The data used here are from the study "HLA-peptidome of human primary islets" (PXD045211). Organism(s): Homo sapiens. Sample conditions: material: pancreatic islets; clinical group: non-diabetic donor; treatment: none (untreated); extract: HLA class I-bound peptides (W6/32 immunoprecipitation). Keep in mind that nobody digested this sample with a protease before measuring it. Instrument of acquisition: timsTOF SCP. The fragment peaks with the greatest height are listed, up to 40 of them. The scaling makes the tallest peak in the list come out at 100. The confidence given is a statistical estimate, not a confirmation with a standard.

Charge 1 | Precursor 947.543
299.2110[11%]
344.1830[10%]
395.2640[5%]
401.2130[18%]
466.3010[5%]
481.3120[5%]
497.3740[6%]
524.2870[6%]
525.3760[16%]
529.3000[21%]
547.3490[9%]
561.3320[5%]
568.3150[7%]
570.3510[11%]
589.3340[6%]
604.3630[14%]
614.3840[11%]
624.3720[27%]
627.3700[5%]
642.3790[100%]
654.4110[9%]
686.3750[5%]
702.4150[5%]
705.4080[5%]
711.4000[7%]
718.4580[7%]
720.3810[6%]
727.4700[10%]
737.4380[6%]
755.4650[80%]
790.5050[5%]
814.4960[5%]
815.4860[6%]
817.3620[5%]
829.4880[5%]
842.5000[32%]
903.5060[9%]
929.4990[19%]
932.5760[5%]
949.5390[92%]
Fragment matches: b6 = 642.3790 | b7 = 755.4650 | b8 = 842.5000 | b6-H2O = 624.3720 | b5 = 529.3000 | b4 = 401.2130 | y6 = 604.3630 | IGK internal = 299.2110 | a6 = 614.3840 | b3 = 344.1830 | a7 = 727.4700 | y5 = 547.3490 | b7-H2O = 737.4380 | y8-NH3 = 829.4880 | a8 = 814.4960
Peptide: TEIGKLLSS
Assignment confidence: confident
Alternative assignments: none close
Mods: none
Calculated mass: 946.5335 Da
Matched intensity: 58%
From protein: Thymidylate kinase (DTYMK, P23919)
Location: 47-55
Organism: Homo sapiens
Precursor neutral mass: 946.536 Da
Residues whose order the peaks leave open: T1-I3